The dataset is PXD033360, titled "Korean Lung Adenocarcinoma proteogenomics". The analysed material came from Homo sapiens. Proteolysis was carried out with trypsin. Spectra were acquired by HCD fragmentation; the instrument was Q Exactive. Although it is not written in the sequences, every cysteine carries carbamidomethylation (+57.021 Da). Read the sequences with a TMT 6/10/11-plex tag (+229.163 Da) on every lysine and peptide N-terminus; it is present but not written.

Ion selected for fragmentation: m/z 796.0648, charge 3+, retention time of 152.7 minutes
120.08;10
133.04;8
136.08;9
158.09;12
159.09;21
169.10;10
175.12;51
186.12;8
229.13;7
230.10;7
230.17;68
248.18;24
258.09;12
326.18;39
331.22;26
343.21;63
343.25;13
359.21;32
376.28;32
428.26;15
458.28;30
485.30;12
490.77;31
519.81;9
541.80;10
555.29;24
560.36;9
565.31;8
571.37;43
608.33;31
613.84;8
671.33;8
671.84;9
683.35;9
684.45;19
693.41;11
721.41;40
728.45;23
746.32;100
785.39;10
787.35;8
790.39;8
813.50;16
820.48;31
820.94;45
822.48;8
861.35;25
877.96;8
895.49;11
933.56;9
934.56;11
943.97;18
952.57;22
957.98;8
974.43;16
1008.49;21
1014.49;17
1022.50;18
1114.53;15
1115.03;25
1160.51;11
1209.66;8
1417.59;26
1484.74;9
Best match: EVLLERPCWLDGGCEPAR, high, 99%
Modifications: only the fixed ones; Chemical formula: C100[13C]4H165N28[15N]O31S2; Precursor mass error: -1.9 ppm; Explained intensity: 62%; Cleavages seen: 14 of 17; Protein's organism: Homo sapiens; Order taken from the database: P7-C8, P16-A17
Peak assignments:
y1+ 175.12
y3+ 343.21
y7+ 746.32
y8+ 861.35
y9+ 974.43
y10+ 1160.51
y12+ 1417.59
y13++ 787.35
y17++ 1014.49
b1+ 359.21
b2+ 458.28
b3+ 571.37
b4+ 684.45
b5+ 813.50
b6++ 485.30
b8++ 613.84
b11++ 820.94
b13++ 877.96
b14++ 957.98
b15++ 1022.50
y1-NH3+ 158.09
y2-NH3+ 229.13
y3-NH3+ 326.18
b6-NH3+ 952.57
b8-NH3+ 1209.66
a1+ 331.22
p-NH3+++ 790.39
int. PA 169.10
int. PC-CO 230.10
int. PC 258.09
imm. C(cam) 133.04
imm. W 159.09
whole tag 230.17